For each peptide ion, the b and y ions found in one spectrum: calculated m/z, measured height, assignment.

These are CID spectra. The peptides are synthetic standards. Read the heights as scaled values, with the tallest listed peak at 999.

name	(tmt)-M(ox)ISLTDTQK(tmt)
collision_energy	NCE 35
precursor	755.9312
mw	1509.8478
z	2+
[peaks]
{376.276, 140} [y1]|{377.206, 130} [b1]|{490.290, 80} [b2]|{504.334, 70} [y2]|{577.322, 60} [b3]
{605.382, 999} [y3]|{690.406, 80} [b4]|{720.409, 110} [y4]|{791.453, 40} [b5]|{821.457, 190} [y5]
{906.480, 569} [b6]|{934.541, 130} [y6]|{1007.528, 30} [b7]|{1021.573, 300} [y7]|{1134.657, 260} [y8]
{1135.587, 80} [b8]

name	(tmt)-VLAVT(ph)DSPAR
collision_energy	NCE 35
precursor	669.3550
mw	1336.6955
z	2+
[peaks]
{246.156, 10} [y2]|{273.138, 20} [y5²⁺]|{329.239, 100} [b1]|{343.209, 130} [y3]|{413.179, 30} [y7²⁺]
{430.241, 999} [y4]|{442.323, 120} [b2]|{448.697, 20} [y8²⁺]|{505.239, 40} [y9²⁺]|{513.360, 130} [b3]
{545.268, 290} [y5]|{612.428, 210} [b4]|{726.282, 30} [y6]|{793.442, 20} [b5]|{825.350, 30} [y7]
{896.387, 50} [y8]|{908.469, 290} [b6]|{995.501, 70} [b7]|{1009.471, 70} [y9]|{1092.554, 10} [b8]
{1163.591, 50} [b9]

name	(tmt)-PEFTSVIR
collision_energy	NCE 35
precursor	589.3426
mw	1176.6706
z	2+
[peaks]
{175.119, 240} [y1]|{288.203, 50} [y2]|{327.223, 10} [b1]|{387.271, 160} [y3]|{456.266, 689} [b2]
{474.303, 120} [y4]|{603.334, 160} [b3]|{704.382, 200} [b4]|{722.420, 779} [y6]|{791.414, 519} [b5]
{851.462, 140} [y7]|{890.482, 999} [b6]|{1003.566, 889} [b7]

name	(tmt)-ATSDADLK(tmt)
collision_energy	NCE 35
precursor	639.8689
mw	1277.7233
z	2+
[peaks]
{301.207, 80} [b1]|{376.276, 190} [y1]|{402.255, 70} [b2]|{489.360, 999} [y2]|{604.387, 609} [y3]
{675.424, 420} [y4]|{790.451, 939} [y5]|{877.483, 80} [y6]|{903.462, 90} [b7]|{978.531, 130} [y7]

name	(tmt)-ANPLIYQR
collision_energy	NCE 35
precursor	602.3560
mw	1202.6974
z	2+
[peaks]
{175.119, 110} [y1]|{290.166, 10} [y4²⁺]|{301.207, 300} [b1]|{303.178, 50} [y2]|{415.250, 619} [b2]
{466.241, 130} [y3]|{512.303, 100} [b3]|{579.325, 240} [y4]|{625.387, 509} [b4]|{692.409, 30} [y5]
{738.471, 999} [b5]|{789.462, 689} [y6]|{901.534, 340} [b6]|{903.505, 490} [y7]|{1029.593, 490} [b7]

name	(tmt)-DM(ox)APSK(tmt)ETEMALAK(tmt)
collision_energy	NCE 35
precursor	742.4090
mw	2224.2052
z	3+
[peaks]
{316.221, 14} [y4²⁺]|{345.197, 438} [b1]|{376.276, 465} [y1]|{446.262, 55} [y6²⁺]|{447.313, 547} [y2]
{492.233, 82} [b2]|{496.786, 27} [y7²⁺]|{552.810, 82} [b6²⁺]|{560.397, 506} [y3]|{561.307, 110} [y8²⁺]
{563.270, 96} [b3]|{617.331, 356} [b7²⁺]|{631.434, 438} [y4]|{660.322, 96} [b4]|{667.855, 192} [b8²⁺]
{732.376, 438} [b9²⁺]|{747.354, 14} [b5]|{762.474, 493} [y5]|{783.452, 178} [y10²⁺]|{797.896, 547} [b10²⁺]
{831.979, 999} [y11²⁺]|{833.415, 575} [b11²⁺]|{867.497, 452} [y12²⁺]|{889.957, 698} [b12²⁺]|{891.517, 287} [y6]
{925.476, 274} [b13²⁺]|{941.015, 301} [y13²⁺]|{992.565, 356} [y7]|{1104.612, 27} [b6]|{1121.607, 82} [y8]

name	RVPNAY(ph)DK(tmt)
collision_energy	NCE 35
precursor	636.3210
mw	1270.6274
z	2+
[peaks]
{256.177, 380} [b2]|{376.276, 450} [y1]|{467.272, 140} [b4]|{491.303, 30} [y2]|{508.736, 40} [y6²⁺]
{538.310, 40} [b5]|{558.270, 80} [y7²⁺]|{734.332, 30} [y3]|{781.339, 20} [b6]|{805.369, 140} [y4]
{896.366, 450} [b7]|{919.412, 60} [y5]|{1016.465, 999} [y6]|{1115.534, 60} [y7]

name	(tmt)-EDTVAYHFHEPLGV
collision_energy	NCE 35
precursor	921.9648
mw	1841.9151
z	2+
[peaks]
{359.213, 10} [b1]|{385.245, 70} [y4]|{474.240, 80} [b2]|{514.287, 20} [y5]|{523.261, 70} [b7²⁺]
{575.287, 30} [b3]|{596.795, 110} [b8²⁺]|{651.346, 150} [y6]|{665.325, 240} [b9²⁺]|{674.356, 60} [b4]
{729.846, 999} [b10²⁺]|{745.393, 120} [b5]|{778.373, 70} [b11²⁺]|{798.414, 50} [y7]|{834.915, 130} [b12²⁺]
{863.425, 110} [b13²⁺]|{908.456, 110} [b6]|{935.473, 30} [y8]|{1045.515, 190} [b7]|{1098.537, 20} [y9]
{1169.574, 20} [y10]|{1192.584, 170} [b8]|{1329.642, 70} [b9]|{1369.690, 50} [y12]|{1458.685, 170} [b10]

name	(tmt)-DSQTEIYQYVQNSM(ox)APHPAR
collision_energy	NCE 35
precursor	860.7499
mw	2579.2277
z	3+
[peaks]
{343.209, 100} [y3]|{345.197, 40} [b1]|{480.268, 20} [y4]|{560.288, 30} [b3]|{562.767, 30} [y10²⁺]
{577.320, 180} [y5]|{612.301, 20} [y11²⁺]|{648.358, 90} [y6]|{661.335, 120} [b4]|{693.833, 30} [y12²⁺]
{757.862, 20} [y13²⁺]|{790.378, 200} [b5]|{795.393, 50} [y7]|{839.394, 999} [y14²⁺]|{882.425, 60} [y8]
{895.936, 20} [y15²⁺]|{903.462, 330} [b6]|{960.457, 20} [y16²⁺]|{996.468, 110} [y9]|{1066.525, 120} [b7]
{1075.010, 10} [y18²⁺]|{1118.526, 20} [y19²⁺]|{1119.520, 300} [b17²⁺]|{1124.527, 150} [y10]|{1168.047, 20} [b18²⁺]
{1194.584, 150} [b8]|{1203.565, 100} [b19²⁺]|{1223.595, 60} [y11]|{1357.647, 70} [b9]|{1386.658, 30} [y12]
{1456.716, 80} [b10]|{1584.774, 20} [b11]

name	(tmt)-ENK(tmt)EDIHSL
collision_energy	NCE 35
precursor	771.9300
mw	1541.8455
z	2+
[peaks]
{356.193, 70} [y3]|{359.213, 40} [b1]|{469.277, 90} [y4]|{473.256, 20} [b2]|{480.282, 40} [b4²⁺]
{537.795, 999} [b5²⁺]|{584.304, 50} [y5]|{594.337, 190} [b6²⁺]|{662.867, 899} [b7²⁺]|{706.383, 400} [b8²⁺]
{713.346, 10} [y6]|{830.514, 20} [b3]|{959.556, 70} [b4]|{1070.604, 20} [y7]|{1074.583, 619} [b5]
{1184.647, 50} [y8]|{1187.667, 220} [b6]

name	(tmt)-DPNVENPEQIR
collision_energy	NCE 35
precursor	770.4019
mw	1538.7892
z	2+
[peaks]
{345.197, 390} [b1]|{416.262, 70} [y3]|{556.293, 70} [b3]|{598.307, 30} [y10²⁺]|{642.357, 140} [y5]
{655.361, 100} [b4]|{756.400, 240} [y6]|{784.404, 180} [b5]|{885.442, 110} [y7]|{898.447, 250} [b6]
{984.511, 50} [y8]|{1098.554, 30} [y9]|{1124.542, 110} [b8]|{1195.607, 999} [y10]|{1252.601, 60} [b9]
{1365.685, 50} [b10]

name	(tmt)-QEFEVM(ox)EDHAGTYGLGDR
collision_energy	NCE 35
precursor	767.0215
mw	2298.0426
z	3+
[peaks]
{230.629, 91} [y4²⁺]|{487.271, 182} [b2]|{517.273, 182} [y5]|{523.754, 363} [y10²⁺]|{634.340, 182} [b3]
{645.789, 182} [y12²⁺]|{680.336, 272} [y6]|{695.811, 545} [b9²⁺]|{719.307, 272} [y13²⁺]|{731.330, 818} [b10²⁺]
{781.384, 182} [y7]|{810.364, 182} [b12²⁺]|{838.405, 999} [y8]|{862.451, 272} [b5]|{891.896, 91} [b13²⁺]
{906.896, 91} [y16²⁺]|{909.442, 726} [y9]|{920.406, 91} [b14²⁺]|{1046.501, 182} [y10]|{1062.973, 454} [b17²⁺]
{1253.556, 272} [b8]